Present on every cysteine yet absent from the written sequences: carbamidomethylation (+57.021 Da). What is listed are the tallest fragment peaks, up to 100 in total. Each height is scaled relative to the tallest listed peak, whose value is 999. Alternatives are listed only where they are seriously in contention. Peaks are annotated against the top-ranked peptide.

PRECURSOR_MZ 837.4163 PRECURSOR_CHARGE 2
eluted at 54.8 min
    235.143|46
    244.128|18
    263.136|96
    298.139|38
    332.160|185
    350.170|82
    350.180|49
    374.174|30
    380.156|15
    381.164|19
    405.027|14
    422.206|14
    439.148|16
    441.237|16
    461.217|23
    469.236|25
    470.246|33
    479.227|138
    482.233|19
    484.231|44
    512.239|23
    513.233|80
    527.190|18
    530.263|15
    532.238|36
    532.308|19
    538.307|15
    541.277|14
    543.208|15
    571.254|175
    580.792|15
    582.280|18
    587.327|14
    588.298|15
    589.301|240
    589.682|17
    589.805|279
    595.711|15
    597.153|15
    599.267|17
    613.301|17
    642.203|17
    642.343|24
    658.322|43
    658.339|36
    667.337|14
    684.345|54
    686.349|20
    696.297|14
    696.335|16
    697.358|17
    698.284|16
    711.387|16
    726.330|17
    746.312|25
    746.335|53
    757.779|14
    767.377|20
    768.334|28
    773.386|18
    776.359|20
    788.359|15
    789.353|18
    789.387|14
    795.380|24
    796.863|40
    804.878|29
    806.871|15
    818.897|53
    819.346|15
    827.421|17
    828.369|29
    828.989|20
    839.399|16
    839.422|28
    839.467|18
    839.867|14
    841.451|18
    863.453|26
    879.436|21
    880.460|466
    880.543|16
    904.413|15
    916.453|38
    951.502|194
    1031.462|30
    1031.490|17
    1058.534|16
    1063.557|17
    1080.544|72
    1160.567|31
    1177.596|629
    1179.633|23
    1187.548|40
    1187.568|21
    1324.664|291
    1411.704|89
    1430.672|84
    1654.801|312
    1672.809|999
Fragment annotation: 484.231 y4+ | 571.254 y5+ | 684.345 y6+ | 880.460 y8+ | 951.502 y9+ | 1080.544 y10+ | 1177.596 y11+ | 589.301 y11++ | 1324.664 y12+ | 1411.704 y13+ | 263.136 b2+ | 350.170 b3+ | 863.453 y8-NH3+ | 1160.567 y11-NH3+ | 580.792 y11-NH3++ | 697.358 y13-H2O++ | 332.160 b3-H2O+ | 479.227 b4-H2O+ | 776.359 b7-H2O+ | 235.143 a2+ | 298.139 int PEA | 589.805 y11++ M+1
Leading candidate: VYSFPEAPVISGHDR
Confidence in the match: high, 99%
Competing matches: none
Mods: none; Elemental formula: C76H112N20O23; Monoisotopic mass: 1672.8209 Da; Intensity explained: 51%; Cleavages seen: 9 of 14; Residues the ladder does not order: V1-Y2, P8-V9, G12-R15
Probably mixed in: ELDKGVDAVFSYSDK, 2+, precursor 836.91. Ions: 512.239 y4+ | 599.267 y5+ | 642.343 b6+ | 746.335 y6+ | 1031.462 y9+ | 1430.672 y13+

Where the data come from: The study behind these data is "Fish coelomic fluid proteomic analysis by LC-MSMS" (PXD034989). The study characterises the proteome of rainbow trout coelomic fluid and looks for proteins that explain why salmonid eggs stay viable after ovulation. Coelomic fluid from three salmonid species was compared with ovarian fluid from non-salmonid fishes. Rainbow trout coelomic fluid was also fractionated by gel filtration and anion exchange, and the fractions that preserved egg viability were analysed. Protease for the digest: trypsin. Run on timsTOF Pro.